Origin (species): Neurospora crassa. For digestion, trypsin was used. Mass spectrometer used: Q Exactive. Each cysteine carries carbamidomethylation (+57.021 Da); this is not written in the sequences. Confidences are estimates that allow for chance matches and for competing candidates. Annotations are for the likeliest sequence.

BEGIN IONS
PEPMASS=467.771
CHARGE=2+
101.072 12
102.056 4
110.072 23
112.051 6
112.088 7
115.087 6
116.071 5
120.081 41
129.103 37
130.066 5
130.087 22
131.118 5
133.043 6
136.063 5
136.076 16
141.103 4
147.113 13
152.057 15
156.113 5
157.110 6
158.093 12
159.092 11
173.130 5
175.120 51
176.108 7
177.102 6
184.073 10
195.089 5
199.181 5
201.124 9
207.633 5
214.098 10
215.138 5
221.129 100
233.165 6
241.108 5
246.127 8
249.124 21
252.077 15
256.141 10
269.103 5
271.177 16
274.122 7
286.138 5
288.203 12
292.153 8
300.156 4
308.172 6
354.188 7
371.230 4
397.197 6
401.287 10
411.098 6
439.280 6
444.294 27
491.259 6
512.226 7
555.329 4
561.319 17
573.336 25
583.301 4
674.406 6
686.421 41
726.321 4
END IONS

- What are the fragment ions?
  102.056 imm. E | 112.088 imm. R-NH3 | 120.081 imm. F | 157.110 y1-H2O | 158.093 y1-NH3 | 175.120 y1 | 221.129 a2 | 249.124 b2 | 271.177 y2-NH3 | 286.138 internal EGV | 288.203 y2 | 300.156 internal LEG | 444.294 y4 | 555.329 y5-H2O | 573.336 y5 | 686.421 y6

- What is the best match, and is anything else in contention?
    TFLEGVIR [very strong, 99%]

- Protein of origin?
  Histone H4 (hH4-1, P04914), residues 61 to 68.

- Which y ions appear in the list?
  y1, y2, y4, y5 and y6.